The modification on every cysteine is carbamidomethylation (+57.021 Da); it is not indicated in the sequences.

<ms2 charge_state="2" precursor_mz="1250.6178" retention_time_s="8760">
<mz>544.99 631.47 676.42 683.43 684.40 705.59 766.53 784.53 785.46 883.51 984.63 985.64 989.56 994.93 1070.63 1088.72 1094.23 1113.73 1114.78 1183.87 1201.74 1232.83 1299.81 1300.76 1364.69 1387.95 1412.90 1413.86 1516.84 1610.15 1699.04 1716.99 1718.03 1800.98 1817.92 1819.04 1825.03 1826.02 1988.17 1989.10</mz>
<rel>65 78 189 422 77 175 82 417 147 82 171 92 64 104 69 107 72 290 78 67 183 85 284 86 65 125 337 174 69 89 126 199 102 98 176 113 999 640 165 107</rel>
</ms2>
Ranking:
  AIEAQYPDTVLWETVTPYFEK, probability 99%
Modifications: none
Error: +0.0 ppm
Matched intensity: 92%
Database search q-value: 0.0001
Protein's organism: Bacillus subtilis
Observed mass: 2499.221 Da
Stretches of unproven order: A1-E3, A4-Q5, P7-T9, P17-K21
Peak identities: y15 at 1825.03; y15 isotope at 1826.02; y5 at 683.43; y6 at 784.53; y11 at 1412.90; y9 at 1113.73; y10 at 1299.81; b15 at 1716.99; b6 at 676.42; b11 at 1201.74; b16 at 1817.92; y11 isotope at 1413.86; y8 at 984.63; y16 at 1988.17; y6 isotope at 785.46; b15-H2O at 1699.04; b12 at 1387.95; b16 isotope at 1819.04; y16 isotope at 1989.10; b10 at 1088.72; y16^2+ at 994.93; b15 isotope at 1718.03; b16-NH3 at 1800.98; y8 isotope at 985.64; y10 isotope at 1300.76; y6-H2O at 766.53; y7 at 883.51; y9 isotope at 1114.78; y5 isotope at 684.40; y18^2+ at 1094.23; b13 at 1516.84; b10-H2O at 1070.63; b11-H2O at 1183.87; b9 at 989.56

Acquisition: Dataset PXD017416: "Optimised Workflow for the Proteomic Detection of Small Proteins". The specimen is from Bacillus subtilis subsp. subtilis str. 168. Sample conditions: strain: 168 trp+; material: cells; extract: trypsin digest; method: LTQ Orbitrap Elite, CID. The enzyme used for digestion was trypsin. Fragmentation: CID. Fragment masses are of low resolution, good to about 0.5 m/z.